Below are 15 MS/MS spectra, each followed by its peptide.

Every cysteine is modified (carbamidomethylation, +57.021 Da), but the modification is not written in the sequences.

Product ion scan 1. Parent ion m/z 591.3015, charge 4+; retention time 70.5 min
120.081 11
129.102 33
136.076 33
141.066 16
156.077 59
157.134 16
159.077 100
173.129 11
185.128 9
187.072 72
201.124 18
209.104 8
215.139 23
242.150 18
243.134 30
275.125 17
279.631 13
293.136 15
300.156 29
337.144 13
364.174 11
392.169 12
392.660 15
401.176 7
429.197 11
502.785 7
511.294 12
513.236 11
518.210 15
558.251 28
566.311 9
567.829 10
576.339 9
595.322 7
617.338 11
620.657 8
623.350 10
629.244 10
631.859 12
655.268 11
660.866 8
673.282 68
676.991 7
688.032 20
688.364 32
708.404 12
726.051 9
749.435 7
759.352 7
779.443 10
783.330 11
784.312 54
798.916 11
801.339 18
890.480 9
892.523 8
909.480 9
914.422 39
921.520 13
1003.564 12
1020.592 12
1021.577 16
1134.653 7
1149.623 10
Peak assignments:
- 159.08: a2
- 187.07: b2
- 673.28: y6
- 156.08: y1
- 784.31: y7-17
- 914.42: y8
- 243.13: int. LE
- 300.16: b3
- 558.25: y5
- 215.14: int. LE-28
- 201.12: int. VT
- 242.15: int. LQ
- 801.34: y7
- 275.13: y2-18
- 157.13: int. AL-28
- 293.14: y2
- 392.66: y7-17^2
- 337.14: y6^2
- 279.63: y5^2
- 798.92: y14^2
- 364.17: y3
- 429.20: b4
- 513.24: y9-17^2
- 173.13: int. VT-28
- 185.13: int. AL
- 726.05: y19^3
- 209.10: int. HA
- 660.87: b12^2
- 401.18: y7^2
- 595.32: b11-18^2
Peptide candidates: {"DALEVTHKLEALQIQN(deam)GHAHH": "99%"}

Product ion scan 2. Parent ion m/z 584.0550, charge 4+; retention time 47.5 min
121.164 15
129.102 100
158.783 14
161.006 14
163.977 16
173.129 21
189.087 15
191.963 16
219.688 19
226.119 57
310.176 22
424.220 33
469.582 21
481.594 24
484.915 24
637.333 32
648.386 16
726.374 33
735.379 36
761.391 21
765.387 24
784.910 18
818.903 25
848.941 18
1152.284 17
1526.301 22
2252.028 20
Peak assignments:
- 226.12: b2-18
- 735.38: b13^2
- 424.22: y3
- 726.37: b13-18^2
- 637.33: y5
- 765.39: y6
- 310.18: y2
- 848.94: b15^2
- 784.91: b14^2
Peptide candidates: {"DKKPEEDTPKSITVQNVNKY": "90%"}

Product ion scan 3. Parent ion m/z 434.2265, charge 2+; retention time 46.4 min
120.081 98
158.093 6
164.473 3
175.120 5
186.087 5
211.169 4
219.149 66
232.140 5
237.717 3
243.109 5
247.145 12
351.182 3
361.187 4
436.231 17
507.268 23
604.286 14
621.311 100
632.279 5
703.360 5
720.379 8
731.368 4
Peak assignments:
- 621.31: y6
- 120.08: Imm-F
- 219.15: a2
- 507.27: y5
- 436.23: y4
- 604.29: y6-17
- 247.15: b2
- 720.38: y7
- 158.09: y1-17
- 232.14: y2
- 243.11: int. NAG
- 175.12: y1
- 186.09: int. NA
- 703.36: y7-17
- 361.19: b3
Peptide candidates: {"FVNAGFGR": "99%"}

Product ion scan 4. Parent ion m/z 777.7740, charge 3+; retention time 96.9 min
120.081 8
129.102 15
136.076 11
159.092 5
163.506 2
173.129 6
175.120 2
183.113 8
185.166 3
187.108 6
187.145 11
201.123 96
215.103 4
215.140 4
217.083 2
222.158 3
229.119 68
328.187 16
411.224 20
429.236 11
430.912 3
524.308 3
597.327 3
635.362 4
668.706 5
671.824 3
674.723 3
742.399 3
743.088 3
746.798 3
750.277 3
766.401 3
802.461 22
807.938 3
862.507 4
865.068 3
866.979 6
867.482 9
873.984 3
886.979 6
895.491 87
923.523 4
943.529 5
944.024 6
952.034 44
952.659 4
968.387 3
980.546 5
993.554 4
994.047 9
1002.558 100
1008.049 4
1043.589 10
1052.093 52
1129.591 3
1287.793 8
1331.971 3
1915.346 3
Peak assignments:
- 1002.56: y17^2
- 201.12: a2
- 895.49: y15^2
- 229.12: b2
- 1052.09: y18^2
- 952.03: y16^2
- 802.46: y13^2
- 411.22: b4-18
- 328.19: b3
- 429.24: b4
- 187.15: int. TI-28
- 1043.59: y18-17^2
- 994.05: b17^2
- 867.48: y14^2 M+1
- 120.08: Imm-F
- 866.98: y14^2
- 944.02: y16-17^2 M+1
- 886.98: y15-17^2
- 668.71: y17^3
- 943.53: y16-17^2
- 993.55: y17-18^2
- 215.14: int. TI
- 862.51: y7
- 524.31: b5-18
Peptide candidates: {"DIVTIGECRPLSKTIRFNVL": "90%"}

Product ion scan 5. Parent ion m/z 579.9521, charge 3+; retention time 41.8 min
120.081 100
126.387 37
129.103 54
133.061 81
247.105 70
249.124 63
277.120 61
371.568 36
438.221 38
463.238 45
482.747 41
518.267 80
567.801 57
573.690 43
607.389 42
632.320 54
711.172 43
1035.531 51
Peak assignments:
- 133.06: y1
- 518.27: b10^2
- 247.11: y2
- 567.80: b11^2
- 632.32: b12^2
- 1035.53: b10
- 482.75: b9^2
- 438.22: b8-18^2
Peptide candidates: {"DHKPTNTVAAVEVENN": "90%"}

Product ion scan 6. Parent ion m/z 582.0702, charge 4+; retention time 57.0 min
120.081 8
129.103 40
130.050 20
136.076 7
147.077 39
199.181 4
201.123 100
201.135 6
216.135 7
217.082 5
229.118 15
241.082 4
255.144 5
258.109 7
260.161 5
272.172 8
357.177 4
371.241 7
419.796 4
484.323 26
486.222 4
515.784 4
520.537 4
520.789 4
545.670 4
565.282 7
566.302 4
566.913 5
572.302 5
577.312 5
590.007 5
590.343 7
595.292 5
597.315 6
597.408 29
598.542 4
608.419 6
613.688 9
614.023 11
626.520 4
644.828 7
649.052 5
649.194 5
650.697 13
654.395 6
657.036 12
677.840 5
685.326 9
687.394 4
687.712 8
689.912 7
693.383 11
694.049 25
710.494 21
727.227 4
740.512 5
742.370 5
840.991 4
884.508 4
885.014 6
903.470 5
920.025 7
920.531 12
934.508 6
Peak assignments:
- 201.12: a2
- 597.41: y5
- 484.32: y4
- 710.49: y6
- 229.12: b2
- 920.53: y18^2 M+1
- 614.02: y18^3 M+1
- 613.69: y18^3
- 272.17: y2
- 689.91: y13^2
- 216.14: int. SK
- 371.24: y3
- 920.03: y18^2
- 590.34: y17^3 M+1
- 258.11: int. QE
- 885.01: y17^2 M+1
- 654.40: y12^2
- 590.01: y17^3
- 255.14: y2-17
- 577.31: p-18^4
- 840.99: y16^2
- 884.51: y17^2
- 486.22: b4
- 419.80: y7^2
- 357.18: b3
Peptide candidates: {"DIQEASSSKAHSSASKLLIVPR via the M+1 peak": "99%"}

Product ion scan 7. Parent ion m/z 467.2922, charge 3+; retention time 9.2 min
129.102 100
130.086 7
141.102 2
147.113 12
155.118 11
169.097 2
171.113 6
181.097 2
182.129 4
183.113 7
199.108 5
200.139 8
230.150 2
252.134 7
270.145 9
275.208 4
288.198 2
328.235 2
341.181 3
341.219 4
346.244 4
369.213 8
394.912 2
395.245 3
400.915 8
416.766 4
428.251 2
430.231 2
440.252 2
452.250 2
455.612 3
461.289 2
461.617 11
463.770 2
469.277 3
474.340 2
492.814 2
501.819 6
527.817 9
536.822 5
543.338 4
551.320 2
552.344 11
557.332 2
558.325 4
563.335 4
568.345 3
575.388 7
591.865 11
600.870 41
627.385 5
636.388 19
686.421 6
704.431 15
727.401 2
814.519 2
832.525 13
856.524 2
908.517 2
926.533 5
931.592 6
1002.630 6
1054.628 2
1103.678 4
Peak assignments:
- 129.10: y1-18
- 600.87: y11^2
- 636.39: y12^2
- 704.43: y6
- 832.53: y7
- 147.11: y1
- 461.62: p-17^3
- 552.34: y10^2
- 591.87: y11-18^2
- 527.82: b10^2
- 270.15: int. APT
- 400.92: y11^3
- 200.14: b2
- 369.21: int. PTAV
- 575.39: y5
- 183.11: b2-17
- 130.09: y1-17
- 252.13: int. APT-18
- 501.82: y9^2
- 1002.63: y9
- 171.11: int. AV
- 931.59: y8
- 686.42: y6-18
- 627.39: b12^2
- 926.53: b9
- 199.11: int. PT
- 563.34: b11^2
- 543.34: y10-18^2
- 346.24: y3
- 416.77: y7^2
- 1103.68: y10
- 182.13: b2-18
- 275.21: y2
- 341.18: int. APTA
- 469.28: b5
- 568.35: b6
- 452.25: b5-17
- 181.10: int. PT-18
- 328.24: y3-18
- 1054.63: b10
- 474.34: y4
- 141.10: int. AP-28
- 551.32: b6-17
- 492.81: y9-18^2
- 461.29: p-18^3
- 430.23: int. ETKA
- 814.52: y7-18
- 463.77: b9^2
- 908.52: b9-18
- 169.10: int. AP
- 428.25: int. AVKE
- 288.20: y5^2
- 230.15: int. TK
Peptide candidates: {"KAPTAVKETKAKK": "99%"}

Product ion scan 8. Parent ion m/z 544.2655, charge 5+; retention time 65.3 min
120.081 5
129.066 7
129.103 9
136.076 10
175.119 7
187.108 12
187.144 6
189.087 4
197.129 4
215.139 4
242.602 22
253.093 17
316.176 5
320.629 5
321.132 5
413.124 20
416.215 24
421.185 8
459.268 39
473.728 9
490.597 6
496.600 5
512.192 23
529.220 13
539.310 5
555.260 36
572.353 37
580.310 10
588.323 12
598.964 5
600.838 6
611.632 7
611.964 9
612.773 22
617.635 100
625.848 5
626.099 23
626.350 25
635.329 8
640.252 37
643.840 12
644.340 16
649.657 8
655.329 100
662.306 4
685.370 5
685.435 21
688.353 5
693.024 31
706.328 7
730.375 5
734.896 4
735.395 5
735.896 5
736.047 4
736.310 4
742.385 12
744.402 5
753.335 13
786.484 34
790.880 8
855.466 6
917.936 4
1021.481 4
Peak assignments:
- 617.64: y16^3
- 655.33: y17^3
- 640.25: b5
- 555.26: y8^2
- 693.02: y18^3
- 416.22: y6^2
- 512.19: b4
- 612.77: y9^2
- 413.12: b3
- 253.09: b2
- 753.34: b6
- 187.11: int. SV
- 136.08: Imm-Y
- 473.73: y7^2
- 790.88: y13^2
- 175.12: y1
- 321.13: b5^2 M+1
- 320.63: b5^2
- 316.18: y4^2
- 688.35: b13-18^2
- 736.31: b6-17
- 662.31: y10^2
Peptide candidates: {"DHCVQILGGRGLSVDYDAERHYR via the M+1 peak": "99%"}

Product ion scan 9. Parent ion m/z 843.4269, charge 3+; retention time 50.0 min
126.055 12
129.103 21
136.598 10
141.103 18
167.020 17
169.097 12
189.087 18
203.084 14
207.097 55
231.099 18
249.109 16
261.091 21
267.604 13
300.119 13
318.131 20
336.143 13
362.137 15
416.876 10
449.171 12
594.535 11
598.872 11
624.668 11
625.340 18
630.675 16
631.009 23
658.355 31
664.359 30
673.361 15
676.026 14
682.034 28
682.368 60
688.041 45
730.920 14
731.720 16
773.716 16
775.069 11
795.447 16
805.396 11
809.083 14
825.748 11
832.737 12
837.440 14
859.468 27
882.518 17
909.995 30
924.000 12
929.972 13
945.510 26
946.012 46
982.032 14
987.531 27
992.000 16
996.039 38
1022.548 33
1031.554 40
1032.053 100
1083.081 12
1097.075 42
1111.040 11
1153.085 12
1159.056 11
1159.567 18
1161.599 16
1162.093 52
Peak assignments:
- 207.10: y2
- 946.01: b18^2 M+1
- 1097.08: b21^2
- 1031.55: b20^2
- 996.04: b19^2
- 1022.55: b20-18^2
- 910.00: b17^2
- 859.47: b16^2
- 987.53: b19-17^2
- 945.51: b18^2
- 318.13: y3-18
- 189.09: y2-18
- 882.52: b9
- 1161.60: b22^2
- 362.14: int. MET
- 336.14: y3
- 1153.09: b22-17^2
- 449.17: y4-18
Peptide candidates: {"GRLAALGKDKGKYTEETATAMETS": "90%"}

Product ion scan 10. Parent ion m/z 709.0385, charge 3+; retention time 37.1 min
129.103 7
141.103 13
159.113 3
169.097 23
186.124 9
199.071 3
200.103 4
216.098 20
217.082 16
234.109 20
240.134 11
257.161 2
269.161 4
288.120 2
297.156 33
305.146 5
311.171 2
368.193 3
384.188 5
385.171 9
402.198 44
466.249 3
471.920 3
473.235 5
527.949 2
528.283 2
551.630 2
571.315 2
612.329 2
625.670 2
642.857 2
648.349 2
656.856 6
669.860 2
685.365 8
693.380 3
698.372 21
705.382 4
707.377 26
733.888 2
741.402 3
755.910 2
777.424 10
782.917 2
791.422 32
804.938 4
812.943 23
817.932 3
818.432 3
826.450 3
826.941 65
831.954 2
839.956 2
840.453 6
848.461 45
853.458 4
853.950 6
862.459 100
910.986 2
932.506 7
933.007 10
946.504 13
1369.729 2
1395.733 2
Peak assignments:
- 862.46: b17^2
- 826.94: b16^2
- 402.20: y4
- 297.16: int. PAQ
- 791.42: b15^2
- 707.38: b13^2
- 169.10: int. PA
- 698.37: b13-18^2
- 234.11: y2
- 216.10: y2-18
- 217.08: y2-17
- 946.50: b19^2
- 141.10: int. PA-28
- 240.13: int. PAA
- 385.17: y4-17
- 656.86: b12^2
- 853.95: b17-17^2
- 473.24: y5
- 305.15: y3
- 384.19: y4-18
- 200.10: int. AQ
- 853.46: b17-18^2
- 818.43: b16-17^2
- 817.93: b16-18^2
- 368.19: int. APAQ
- 1395.73: b13-18
- 311.17: int. PAAA
- 755.91: b14^2
- 257.16: b4^2
- 612.33: b11-18^2
- 910.99: b18^2
- 288.12: y3-17
Peptide candidates: {"KDRIREEAAATATPAAAPAQS": "90%"}

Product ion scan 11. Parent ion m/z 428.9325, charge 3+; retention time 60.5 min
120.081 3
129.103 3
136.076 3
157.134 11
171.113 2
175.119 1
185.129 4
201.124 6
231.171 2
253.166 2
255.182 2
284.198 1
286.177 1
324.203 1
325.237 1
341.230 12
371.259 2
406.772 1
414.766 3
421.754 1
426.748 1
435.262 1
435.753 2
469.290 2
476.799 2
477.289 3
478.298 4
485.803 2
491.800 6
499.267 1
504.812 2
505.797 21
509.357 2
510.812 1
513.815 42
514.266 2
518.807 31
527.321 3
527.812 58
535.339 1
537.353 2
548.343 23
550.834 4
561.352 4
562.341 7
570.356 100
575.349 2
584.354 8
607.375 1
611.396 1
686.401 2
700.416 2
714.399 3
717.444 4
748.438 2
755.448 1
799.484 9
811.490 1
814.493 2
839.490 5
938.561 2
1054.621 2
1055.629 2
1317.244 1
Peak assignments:
- 527.81: b9^2
- 518.81: b9-18^2
- 341.23: b3
- 157.13: a2
- 584.35: b10^2
- 839.49: b7-17
- 550.83: y9^2
- 185.13: b2
- 714.40: int. PVYRPT
- 477.29: b8^2
- 136.08: Imm-Y
- 748.44: y6
- 700.42: b6
- 1055.63: b9 M+1
- 537.35: b5
- 1054.62: b9
- 231.17: y2
- 509.36: a5
- 575.35: b10-18^2
- 607.38: y10^2
- 324.20: b3-17
Peptide candidates: {"AIRPVYRPTIV": "99%"}

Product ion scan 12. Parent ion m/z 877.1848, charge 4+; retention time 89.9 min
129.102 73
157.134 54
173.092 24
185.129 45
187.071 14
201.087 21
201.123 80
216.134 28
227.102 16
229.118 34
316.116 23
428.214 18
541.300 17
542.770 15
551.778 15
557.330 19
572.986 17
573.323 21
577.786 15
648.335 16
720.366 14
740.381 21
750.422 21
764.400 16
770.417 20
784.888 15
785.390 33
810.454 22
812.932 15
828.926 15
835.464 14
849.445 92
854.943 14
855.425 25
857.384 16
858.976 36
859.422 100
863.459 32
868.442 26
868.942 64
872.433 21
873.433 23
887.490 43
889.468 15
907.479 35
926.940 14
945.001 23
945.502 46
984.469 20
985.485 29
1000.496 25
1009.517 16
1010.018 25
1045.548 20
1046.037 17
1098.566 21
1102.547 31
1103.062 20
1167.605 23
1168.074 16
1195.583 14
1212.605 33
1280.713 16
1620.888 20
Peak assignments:
- 201.12: a2
- 945.50: y18^2 M+1
- 887.49: y17^2
- 858.98: y16^2
- 907.48: y9
- 229.12: b2
- 1102.55: y21^2
- 1000.50: b9
- 1010.02: y19^2 M+1
- 316.12: int. GEE
- 945.00: y18^2
- 873.43: b8 M+1
- 810.45: y15^2
- 872.43: b8
- 573.32: y16^3 M+1
- 770.42: y8
- 557.33: b5
- 428.21: b8-17^2
- 572.99: y16^3
- 1009.52: y19^2
- 1280.71: y12
- 857.38: b16-18^2
- 889.47: y9-18
- 577.79: b11-18^2
Peptide candidates: {"DLSKIGEEQTAEDAEDGPPELLFIHGGHTAKIS via the M+1 peak": "90%"}

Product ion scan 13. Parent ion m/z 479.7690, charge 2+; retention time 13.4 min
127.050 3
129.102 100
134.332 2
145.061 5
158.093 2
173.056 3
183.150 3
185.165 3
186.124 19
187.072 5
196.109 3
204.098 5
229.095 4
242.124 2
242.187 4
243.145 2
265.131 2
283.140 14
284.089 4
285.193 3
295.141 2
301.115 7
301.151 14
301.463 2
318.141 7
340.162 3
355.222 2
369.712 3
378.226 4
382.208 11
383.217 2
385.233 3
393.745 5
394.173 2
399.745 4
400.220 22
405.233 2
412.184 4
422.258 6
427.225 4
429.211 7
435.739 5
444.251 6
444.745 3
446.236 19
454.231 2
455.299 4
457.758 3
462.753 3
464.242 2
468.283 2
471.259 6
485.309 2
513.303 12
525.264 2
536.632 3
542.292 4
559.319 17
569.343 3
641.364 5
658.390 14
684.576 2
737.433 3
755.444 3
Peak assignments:
- 400.22: b4
- 446.24: y4
- 186.12: int. GK
- 559.32: y5
- 658.39: y6
- 283.14: b3-18
- 301.15: b3
- 513.30: b5
- 382.21: b4-18
- 429.21: y4-17
- 318.14: y3
- 301.12: y3-17
- 471.26: p-17^2
- 422.26: y8^2
- 187.07: y2-17
- 145.06: a2
- 641.36: y6-17
- 204.10: y2
- 393.75: y7^2
- 455.30: int. VIKN
- 542.29: y5-17
- 229.10: int. NN
- 378.23: b7^2
- 242.19: int. IK
- 369.71: b7-17^2
- 173.06: b2
- 755.44: b7
- 737.43: b7-18
- 385.23: y7-17^2
- 285.19: int. GKV
- 485.31: a5
- 243.15: int. KN
Peptide candidates: {"DGKVIKNNA": "99%"}

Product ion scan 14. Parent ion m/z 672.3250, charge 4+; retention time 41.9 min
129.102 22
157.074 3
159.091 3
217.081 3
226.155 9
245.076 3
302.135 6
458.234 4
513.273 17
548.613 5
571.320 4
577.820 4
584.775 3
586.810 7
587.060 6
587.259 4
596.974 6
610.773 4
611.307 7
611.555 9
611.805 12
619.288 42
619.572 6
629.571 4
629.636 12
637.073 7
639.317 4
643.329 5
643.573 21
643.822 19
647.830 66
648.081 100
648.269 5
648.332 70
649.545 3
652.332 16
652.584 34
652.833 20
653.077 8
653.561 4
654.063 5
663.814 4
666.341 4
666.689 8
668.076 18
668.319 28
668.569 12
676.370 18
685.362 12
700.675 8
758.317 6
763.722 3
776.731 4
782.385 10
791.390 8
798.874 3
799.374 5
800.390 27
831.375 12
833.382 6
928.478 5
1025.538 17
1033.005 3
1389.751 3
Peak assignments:
- 648.08: p-98^4 M+1
- 648.33: p-98^4 M+2
- 647.83: p-98^4
- 619.29: b10-98^2
- 668.32: y17^3
- 800.39: y7
- 668.08: p-17^4
- 676.37: y12^2
- 1025.54: y9
- 513.27: y9^2
- 831.38: b13^2
- 685.36: y6
- 611.81: y20^4 M+2
- 629.64: b15^3
- 782.39: y7-18
- 226.16: int. KP
- 611.56: y20^4 M+1
- 700.68: y18^3
- 611.31: y20^4
- 758.32: b12-18^2
- 302.14: y3
- 928.48: y8
- 458.23: y4
- 571.32: y5
- 587.26: b4
- 584.78: b9^2
- 217.08: a2
- 159.09: Imm-W
- 245.08: b2
Peptide candidates: {"DEWRPAERQS(ph)PTKPKDNLRPEG": "95%"}

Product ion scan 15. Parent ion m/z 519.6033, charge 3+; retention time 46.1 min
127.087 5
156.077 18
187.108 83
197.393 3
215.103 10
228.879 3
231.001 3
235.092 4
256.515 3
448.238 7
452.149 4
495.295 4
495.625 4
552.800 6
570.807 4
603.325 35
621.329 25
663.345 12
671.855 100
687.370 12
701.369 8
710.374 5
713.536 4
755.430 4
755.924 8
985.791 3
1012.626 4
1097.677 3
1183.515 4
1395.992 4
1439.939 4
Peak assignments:
- 671.86: y12^2
- 187.11: a2
- 621.33: y11^2
- 156.08: y1
- 663.35: y12-17^2
- 215.10: b2
- 701.37: b13^2
- 448.24: y12^3
- 570.81: y10^2
Peptide candidates: {"DVTTAQRLSRMAAH": "90%"}

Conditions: Organism: Trichoplusia ni. Experimental condition: strain: High Five cells; material: purified recombinant human UBR4/KCMF1/CALM1 complex with copurified insect proteins; extract: HisTrap affinity and size-exclusion purification. Proteins were subjected to digestion with Asp-N. Instrument: Orbitrap Exploris 480, HCD.